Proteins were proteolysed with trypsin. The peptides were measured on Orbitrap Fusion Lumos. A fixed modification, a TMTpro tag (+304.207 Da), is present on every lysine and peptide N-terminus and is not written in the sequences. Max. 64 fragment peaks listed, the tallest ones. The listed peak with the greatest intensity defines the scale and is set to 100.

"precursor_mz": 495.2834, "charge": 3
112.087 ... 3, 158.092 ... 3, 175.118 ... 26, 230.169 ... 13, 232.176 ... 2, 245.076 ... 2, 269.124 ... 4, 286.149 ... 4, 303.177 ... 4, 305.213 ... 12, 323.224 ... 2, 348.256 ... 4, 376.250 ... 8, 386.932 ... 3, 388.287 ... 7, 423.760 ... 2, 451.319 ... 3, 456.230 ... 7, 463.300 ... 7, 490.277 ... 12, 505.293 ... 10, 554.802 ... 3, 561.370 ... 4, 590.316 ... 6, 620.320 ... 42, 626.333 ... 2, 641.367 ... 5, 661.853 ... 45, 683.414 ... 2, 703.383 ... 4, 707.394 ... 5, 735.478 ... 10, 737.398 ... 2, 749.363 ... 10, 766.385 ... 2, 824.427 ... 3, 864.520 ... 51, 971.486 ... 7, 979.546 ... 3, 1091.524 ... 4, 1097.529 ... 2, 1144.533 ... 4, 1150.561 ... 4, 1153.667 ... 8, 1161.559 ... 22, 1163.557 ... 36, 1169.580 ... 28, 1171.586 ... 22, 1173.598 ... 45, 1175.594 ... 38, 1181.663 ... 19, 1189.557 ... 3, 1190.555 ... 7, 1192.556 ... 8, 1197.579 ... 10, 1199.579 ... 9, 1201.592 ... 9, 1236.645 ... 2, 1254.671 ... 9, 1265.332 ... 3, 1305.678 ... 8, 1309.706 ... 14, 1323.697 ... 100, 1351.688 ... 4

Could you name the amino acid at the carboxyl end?
The residue is arginine (R).

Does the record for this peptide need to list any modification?
Modifications to report: none.

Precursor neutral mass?
Subtract 1.00728 from the m/z and multiply the result by 3: 1482.828 Da.

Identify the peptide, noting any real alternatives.
AEDEKQR
Confidence in the match: 0.99
Alternatives: none

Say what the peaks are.
112.087 immonium R-17 | 158.092 y(1)-17 | 175.118 y(1) | 286.149 y(2)-17 | 303.177 y(2) | 305.213 whole tag | 348.256 a(1) | 376.250 b(1) | 423.760 y(4)-18^2 | 490.277 y(5)^2 | 505.293 b(2) | 554.802 y(6)^2 | 620.320 b(3) | 735.478 y(3) | 749.363 b(4) | 864.520 y(4) | 979.546 y(5) | 1153.667 a(5) | 1181.663 b(5)

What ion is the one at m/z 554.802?
m/z 554.802 corresponds to y(6)^2, i.e. the last 6 residues (EDEKQR), charge 2+.